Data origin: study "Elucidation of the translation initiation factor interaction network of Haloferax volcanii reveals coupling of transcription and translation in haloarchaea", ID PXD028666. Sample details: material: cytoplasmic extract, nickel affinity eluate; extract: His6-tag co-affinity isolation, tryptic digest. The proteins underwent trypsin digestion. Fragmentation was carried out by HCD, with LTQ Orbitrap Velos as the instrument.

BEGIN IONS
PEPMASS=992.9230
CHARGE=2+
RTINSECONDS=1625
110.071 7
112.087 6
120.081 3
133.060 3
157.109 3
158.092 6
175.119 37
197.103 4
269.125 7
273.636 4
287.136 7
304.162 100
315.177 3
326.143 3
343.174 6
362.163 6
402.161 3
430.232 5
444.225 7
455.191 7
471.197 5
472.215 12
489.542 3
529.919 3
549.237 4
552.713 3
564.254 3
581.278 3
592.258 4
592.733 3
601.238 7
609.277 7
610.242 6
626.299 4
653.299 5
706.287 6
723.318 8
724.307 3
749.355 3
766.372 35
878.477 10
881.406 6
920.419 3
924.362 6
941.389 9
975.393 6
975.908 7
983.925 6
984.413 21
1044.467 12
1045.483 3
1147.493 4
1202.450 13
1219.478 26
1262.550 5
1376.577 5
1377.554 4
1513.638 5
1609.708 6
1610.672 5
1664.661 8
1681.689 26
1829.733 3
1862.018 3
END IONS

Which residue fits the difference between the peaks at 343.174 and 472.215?
The two peaks differ by 129.041; this matches glutamate (E), residue mass 129.043.

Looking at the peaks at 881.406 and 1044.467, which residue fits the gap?
The residue matching the gap of 163.061 is tyrosine (Y), residue mass 163.063.

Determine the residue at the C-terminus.
It is arginine (R).

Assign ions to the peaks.
304.16 [y2+], 175.12 [y1+], 766.37 [y6+], 1219.48 [b9+], 1681.69 [b13+], 984.41 [prec-NH3++], 1202.45 [b9-NH3+], 1044.47 [y8+], 472.22 [b4+], 941.39 [b7+], 723.32 [b6+], 1664.66 [b13-NH3+], 609.28 [b5+], 455.19 [b4-NH3+], 110.07 [imm H], 601.24 [b9-H2O++], 287.14 [y2-NH3+], 881.41 [y7+], 924.36 [b7-NH3+], 706.29 [b6-NH3+], 610.24 [b9++], 983.93 [prec-H2O++], 158.09 [y1-NH3+], 343.17 [b3+], 112.09 [imm R-NH3], 471.20 [b7++], 1513.64 [y11+], 1376.58 [y10+], 549.24 [y4-NH3+], 197.10 [b2-NH3+], 581.28 [a5+], 120.08 [imm F], 315.18 [a3+], 402.16 [y3-NH3+], 326.14 [b3-NH3+], 157.11 [y1-H2O+], 749.36 [y6-NH3+]

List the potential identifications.
RGEEHNW[+31.9898]YDLSFDER
Assignment confidence: 90%
Not ruled out: none

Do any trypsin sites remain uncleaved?
It contains 1, located after R1.

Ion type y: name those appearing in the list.
y1, y2, y6, y7, y8, y10 and y11.

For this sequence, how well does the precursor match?
Theory gives m/z 992.9246; the error is then -1.7 ppm.

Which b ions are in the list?
b3, b4, b5, b6, b7, b9 and b13.